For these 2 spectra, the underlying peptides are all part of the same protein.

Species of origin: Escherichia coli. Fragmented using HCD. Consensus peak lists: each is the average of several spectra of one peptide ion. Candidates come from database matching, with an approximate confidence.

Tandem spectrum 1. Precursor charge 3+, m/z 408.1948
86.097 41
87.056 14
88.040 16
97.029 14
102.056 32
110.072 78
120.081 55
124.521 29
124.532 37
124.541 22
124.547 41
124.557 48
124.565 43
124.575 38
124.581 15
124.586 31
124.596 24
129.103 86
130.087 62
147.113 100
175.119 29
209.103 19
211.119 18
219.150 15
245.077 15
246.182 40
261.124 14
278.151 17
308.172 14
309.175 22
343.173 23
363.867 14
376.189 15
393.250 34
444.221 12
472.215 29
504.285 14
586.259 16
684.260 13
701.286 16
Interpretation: ARDENDEFVK (confidence 0.99)
Identified fragments: 87.056 is immonium N | 88.040 is immonium D | 102.056 is immonium E | 120.081 is immonium F | 129.103 is y1-H2O | 130.087 is y1-NH3 | 147.113 is y1 | 211.119 is b2-NH3 | 246.182 is y2 | 343.173 is b3 | 376.189 is y6²⁺ | 393.250 is y3 | 444.221 is a4 | 472.215 is b4 | 504.285 is y4-H2O | 586.259 is b5 | 684.260 is b6-NH3 | 701.286 is b6

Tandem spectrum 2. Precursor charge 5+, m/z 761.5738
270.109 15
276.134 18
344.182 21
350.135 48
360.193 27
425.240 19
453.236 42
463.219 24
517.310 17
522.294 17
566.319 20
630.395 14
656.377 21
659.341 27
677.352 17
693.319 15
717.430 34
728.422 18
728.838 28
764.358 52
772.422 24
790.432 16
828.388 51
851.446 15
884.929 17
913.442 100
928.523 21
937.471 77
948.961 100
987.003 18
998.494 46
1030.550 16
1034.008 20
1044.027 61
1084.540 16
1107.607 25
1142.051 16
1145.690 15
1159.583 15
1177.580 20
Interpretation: AYDLLTLAQGEFQADTAVAGLQAAYARDENDEFVK (confidence 0.99)
Identified fragments: 276.134 is int. FQ | 350.135 is b3 | 463.219 is b4 | 522.294 is y4 | 659.341 is b6-H2O | 677.352 is b6 | 693.319 is y11²⁺ | 728.838 is y12²⁺ | 764.358 is y13²⁺ | 772.422 is b7-H2O | 790.432 is b7 | 828.388 is y14²⁺ | 884.929 is y15²⁺ | 913.442 is y16²⁺ | 948.961 is y17²⁺ | 998.494 is y18²⁺ | 1034.008 is y19²⁺ | 1084.540 is y20²⁺ | 1142.051 is y21²⁺

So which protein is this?
2,3-bisphosphoglycerate-independent phosphoglycerate mutase (gpmI, P37689).

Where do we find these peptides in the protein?
AYDLLTLAQGEFQADTAVAGLQAAYARDENDEFVK (203-237), ARDENDEFVK (228-237).

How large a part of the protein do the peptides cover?
7% of the sequence (35 out of 514 residues).